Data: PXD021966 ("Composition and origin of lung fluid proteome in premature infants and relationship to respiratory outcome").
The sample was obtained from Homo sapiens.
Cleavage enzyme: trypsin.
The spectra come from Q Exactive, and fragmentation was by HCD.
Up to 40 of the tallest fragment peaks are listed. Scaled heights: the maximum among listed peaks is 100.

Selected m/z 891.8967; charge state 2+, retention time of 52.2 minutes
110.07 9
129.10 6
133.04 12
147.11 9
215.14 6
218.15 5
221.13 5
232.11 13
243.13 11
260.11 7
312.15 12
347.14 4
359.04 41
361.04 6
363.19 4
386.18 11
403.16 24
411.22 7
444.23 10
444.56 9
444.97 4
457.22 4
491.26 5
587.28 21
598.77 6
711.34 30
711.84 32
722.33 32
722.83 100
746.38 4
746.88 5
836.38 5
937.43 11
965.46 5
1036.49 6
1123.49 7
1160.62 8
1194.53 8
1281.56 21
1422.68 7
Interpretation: IEC[Carbamidomethyl]VSAE[Carbamidomethyl]TTEDC[Carbamidomethyl]IAK (high)
Modified residues: carbamidomethylation on C3, carbamidomethylation on E7 and carbamidomethylation on C12
Chemical formula: C71H119N19O30S2
Theoretical neutral mass: 1781.7812 Da
Precursor mass error: -1.3 ppm
Intensity explained: 25%
Backbone bonds with an ion: 10 of 14
Source protein: Serotransferrin (TF, P02787)
Protein positions: 385-399
Precursor neutral mass: 1781.779 Da
Peak assignments: 129.10 (y(1)-H2O), 133.04 (immonium C(cam)), 147.11 (y(1)), 215.14 (a(2)), 218.15 (y(2)), 243.13 (b(2)), 347.14 (int C[Carbamidomethyl]VS), 403.16 (b(3)), 491.26 (y(4)), 836.38 (y(7)), 937.43 (y(8)), 1123.49 (y(9)), 1194.53 (y(10)), 1281.56 (y(11))